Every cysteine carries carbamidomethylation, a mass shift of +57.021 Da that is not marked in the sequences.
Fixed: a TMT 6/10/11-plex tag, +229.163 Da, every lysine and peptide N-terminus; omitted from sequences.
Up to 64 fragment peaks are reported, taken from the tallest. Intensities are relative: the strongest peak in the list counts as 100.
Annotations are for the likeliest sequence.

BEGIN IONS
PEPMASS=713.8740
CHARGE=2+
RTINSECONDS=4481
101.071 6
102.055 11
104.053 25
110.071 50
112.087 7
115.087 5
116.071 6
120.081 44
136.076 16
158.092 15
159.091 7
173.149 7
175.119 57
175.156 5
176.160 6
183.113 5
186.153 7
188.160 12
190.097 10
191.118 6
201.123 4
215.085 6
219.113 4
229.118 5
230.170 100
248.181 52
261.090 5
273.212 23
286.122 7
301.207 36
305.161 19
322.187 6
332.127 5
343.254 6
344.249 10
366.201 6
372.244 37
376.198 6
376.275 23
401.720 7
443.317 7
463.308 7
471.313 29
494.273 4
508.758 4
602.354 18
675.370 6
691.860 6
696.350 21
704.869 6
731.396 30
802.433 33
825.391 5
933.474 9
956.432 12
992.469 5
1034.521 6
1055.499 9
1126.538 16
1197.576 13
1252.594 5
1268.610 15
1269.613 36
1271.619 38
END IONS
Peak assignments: 175.119 is y1 +R | 322.187 is y2 +F | 494.273 is y4 +TA | 696.350 is y6 +AM | 825.391 is y7 +E | 956.432 is y8 +M | 1055.499 is y9 +V | 1126.538 is y10 +A | 301.207 is b1 +A | 372.244 is b2 +A | 471.313 is b3 +V | 602.354 is b4 +M | 731.396 is b5 +E | 802.433 is b6 +A | 933.474 is b7 +M | 1034.521 is b8 +T | 158.092 is y1-NH3 | 305.161 is y2-NH3 | 376.198 is y3-NH3 | 273.212 is a1 | 344.249 is a2 | 443.317 is a3 | 704.869 is precursor-H2O++ | 191.118 is internal-AF-CO | 219.113 is internal-AF | 261.090 is internal-ME | 332.127 is internal-MEA | 102.055 is immonium E | 104.053 is immonium M | 112.087 is immonium R-NH3 | 120.081 is immonium F | 230.170 is intact tag
Candidate peptides: {"AAVMEAMTAFR": "almost certain"}
Molecular formula: C59[13C]4H104N15[15N]O17S2; Calculated monoisotopic mass: 1425.7311 Da; Explained intensity: 61%; Bonds covered: 10 of 10; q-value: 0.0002; Protein match: Multifunctional fusion protein (LOC100699899, I3K4Z7); Protein positions: 300-310; Measured neutral mass: 1425.733 Da; Residues the ladder does not order: none

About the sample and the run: Organism: Oreochromis niloticus niloticus. Sample details: fraction: 10. Enzyme used for proteolysis: trypsin. MS2 spectra: HCD, acquired on Q Exactive.